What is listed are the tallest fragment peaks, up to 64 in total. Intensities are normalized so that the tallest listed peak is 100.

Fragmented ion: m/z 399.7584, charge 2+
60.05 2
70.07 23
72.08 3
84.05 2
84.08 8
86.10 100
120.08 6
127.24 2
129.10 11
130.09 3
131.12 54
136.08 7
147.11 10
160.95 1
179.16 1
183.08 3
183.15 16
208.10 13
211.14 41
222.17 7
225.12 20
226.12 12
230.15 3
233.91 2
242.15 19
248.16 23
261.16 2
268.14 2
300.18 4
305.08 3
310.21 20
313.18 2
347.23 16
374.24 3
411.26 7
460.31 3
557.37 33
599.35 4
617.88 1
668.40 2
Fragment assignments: 70.07 = imm. P, 72.08 = imm. V, 84.05 = imm. Q-NH3, 84.08 = imm. K-NH3, 86.10 = imm. L/I, 129.10 = y1-H2O, 130.09 = y1-NH3, 147.11 = y1, 183.15 = internal PL-CO, 211.14 = internal PL, 225.12 = b2-NH3, 226.12 = internal QP, 230.15 = y2-H2O, 242.15 = b2, 248.16 = y2, 310.21 = internal PLV, 347.23 = y3, 411.26 = internal PLVT, 460.31 = y4, 557.37 = y5, 668.40 = y6-NH3
Hits:
1) LQPLVTK 99%
Theoretical neutral mass: 797.5011 Da
Bonds covered: 5 of 6
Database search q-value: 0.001
Precursor neutral mass: 797.502 Da
Order not shown by the fragments: L1-Q2

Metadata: Organism(s): Sordaria macrospora. Sample details: genotype: wild type; medium: SWG medium. Protein digestion was performed with trypsin. For these measurements the instrument was Q Exactive HF and fragmentation was done by HCD.